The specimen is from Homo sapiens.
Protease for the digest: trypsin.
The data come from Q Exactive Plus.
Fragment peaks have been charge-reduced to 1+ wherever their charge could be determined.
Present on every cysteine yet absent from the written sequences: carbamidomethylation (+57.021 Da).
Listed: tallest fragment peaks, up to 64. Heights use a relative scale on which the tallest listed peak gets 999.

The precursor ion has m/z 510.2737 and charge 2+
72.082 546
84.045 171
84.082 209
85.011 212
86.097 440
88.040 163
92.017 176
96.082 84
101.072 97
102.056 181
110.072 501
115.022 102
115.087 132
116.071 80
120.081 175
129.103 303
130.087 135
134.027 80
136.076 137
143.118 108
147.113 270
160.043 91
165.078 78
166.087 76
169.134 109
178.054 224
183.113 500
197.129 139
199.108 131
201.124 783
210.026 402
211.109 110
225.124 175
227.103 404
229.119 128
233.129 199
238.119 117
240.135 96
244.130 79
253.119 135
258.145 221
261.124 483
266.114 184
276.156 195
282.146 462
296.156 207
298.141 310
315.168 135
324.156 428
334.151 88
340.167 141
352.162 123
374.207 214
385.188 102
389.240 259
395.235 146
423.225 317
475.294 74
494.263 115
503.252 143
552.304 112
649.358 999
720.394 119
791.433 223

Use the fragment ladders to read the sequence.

The neutral mass calculated from the precursor m/z 510.2737 and charge 2+ is 1018.533 Da.

Take water plus a proton (19.018) as the start and read the y series from the C-terminus:
y1 147.113: +128.095 = K
y2 276.156: +129.043 = E
y3 389.240: +113.084 = L/I
y4 552.304: +163.064 = Y
y5 649.358: +97.054 = P
y6 720.394: +71.036 = A
y7 791.433: +71.039 = A
From the last y ion to the whole peptide (MH+): 228.11 = a gap that may be D + L/I, or E + V, or M + P (this step gives no order)

So far the sequence reads [228.11]AAPYLEK, with masses in place of the unread parts. L stands for leucine or isoleucine, which have the same mass.

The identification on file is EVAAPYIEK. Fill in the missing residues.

Gap 228.11 -> EV (228.111)
The peptide's calculated mass is 1018.534 Da.

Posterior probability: 0.99
Annotation: 72.08 -> Imm-V, 84.05 -> Imm-E-H2O, 84.08 -> Imm-K-NH3, 86.10 -> Imm-L/I, 102.06 -> a1, 129.10 -> y1-H2O, 130.09 -> y1-NH3, 136.08 -> Imm-Y, 147.11 -> y1, 201.12 -> a2, 211.11 -> b2-H2O, 229.12 -> b2, 240.14 -> internal AAP, 258.15 -> y2-H2O, 276.16 -> y2, 282.15 -> b3-H2O, 374.21 -> internal PYI, 389.24 -> y3, 503.25 -> internal PYIE, 552.30 -> y4, 649.36 -> y5, 720.39 -> y6, 791.43 -> y7